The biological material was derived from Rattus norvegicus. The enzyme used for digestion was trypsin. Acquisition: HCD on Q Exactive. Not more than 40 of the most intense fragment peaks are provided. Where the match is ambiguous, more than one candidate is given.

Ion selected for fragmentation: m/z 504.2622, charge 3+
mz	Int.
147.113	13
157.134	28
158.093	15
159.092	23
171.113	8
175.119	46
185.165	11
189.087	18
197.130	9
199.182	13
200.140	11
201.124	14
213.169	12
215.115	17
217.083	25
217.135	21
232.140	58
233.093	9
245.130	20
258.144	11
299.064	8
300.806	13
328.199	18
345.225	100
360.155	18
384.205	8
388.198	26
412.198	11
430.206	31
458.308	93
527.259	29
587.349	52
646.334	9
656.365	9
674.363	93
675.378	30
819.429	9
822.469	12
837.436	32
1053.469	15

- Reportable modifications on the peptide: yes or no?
  Negative.

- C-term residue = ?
  R (arginine).

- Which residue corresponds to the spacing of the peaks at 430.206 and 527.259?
  The match is proline (P): gap 97.053, residue mass 97.053.

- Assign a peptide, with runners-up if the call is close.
  KWDPFYSEILGR (99%)

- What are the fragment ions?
  158.093 is b2++, 159.092 is Imm-W, 171.113 is int. LG, 175.119 is y1, 189.087 is int. SE-CO, 215.115 is y2-NH3, 217.083 is int. SE, 217.135 is int. PF-CO, 232.140 is y2, 245.130 is int. PF, 328.199 is y3-NH3, 345.225 is y3, 360.155 is int. DPF, 412.198 is b3-H2O, 430.206 is b3, 458.308 is y4, 527.259 is b4, 587.349 is y5, 656.365 is y6-H2O, 819.429 is y7-H2O, 837.436 is y7, 1053.469 is b8

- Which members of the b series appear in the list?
  b2, b3, b4 and b8.

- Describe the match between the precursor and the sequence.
  Calculated m/z 504.2611 implies an error of +2.1 ppm.

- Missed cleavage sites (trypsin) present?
  It contains 1, located after K1.